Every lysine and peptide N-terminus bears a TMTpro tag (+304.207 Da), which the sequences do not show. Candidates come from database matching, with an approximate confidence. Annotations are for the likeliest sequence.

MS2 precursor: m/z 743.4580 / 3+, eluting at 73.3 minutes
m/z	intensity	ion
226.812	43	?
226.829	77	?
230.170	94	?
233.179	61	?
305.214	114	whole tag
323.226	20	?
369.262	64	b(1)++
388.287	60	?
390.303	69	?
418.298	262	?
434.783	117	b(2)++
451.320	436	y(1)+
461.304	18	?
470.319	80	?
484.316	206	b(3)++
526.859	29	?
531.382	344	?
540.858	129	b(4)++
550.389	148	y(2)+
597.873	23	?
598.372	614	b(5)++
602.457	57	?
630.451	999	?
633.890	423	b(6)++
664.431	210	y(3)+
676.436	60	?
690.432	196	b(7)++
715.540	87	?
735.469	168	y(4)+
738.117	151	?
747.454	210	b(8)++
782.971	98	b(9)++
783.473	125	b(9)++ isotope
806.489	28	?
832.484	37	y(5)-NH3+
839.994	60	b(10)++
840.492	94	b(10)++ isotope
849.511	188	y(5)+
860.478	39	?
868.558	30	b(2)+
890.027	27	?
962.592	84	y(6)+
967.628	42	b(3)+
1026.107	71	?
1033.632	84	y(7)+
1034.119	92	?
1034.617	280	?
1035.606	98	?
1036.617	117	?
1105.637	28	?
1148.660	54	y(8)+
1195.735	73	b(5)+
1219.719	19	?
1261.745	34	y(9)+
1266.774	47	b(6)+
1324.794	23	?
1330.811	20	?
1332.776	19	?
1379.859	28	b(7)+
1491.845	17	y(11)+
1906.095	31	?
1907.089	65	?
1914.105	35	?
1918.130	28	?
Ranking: {"KMVIN(deam)ALNANVK": 0.99}
Modifications: deamidation on N5 | Molecular formula: C81[13C]21H177N19[15N]6O26S | Error: -1.0 ppm | Explained intensity: 54% | Cleavages seen: 11 of 11 | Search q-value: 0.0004 | Precursor neutral mass: 2227.352 Da

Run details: Peptides were produced with trypsin as the protease. Data acquired on Orbitrap Fusion Lumos.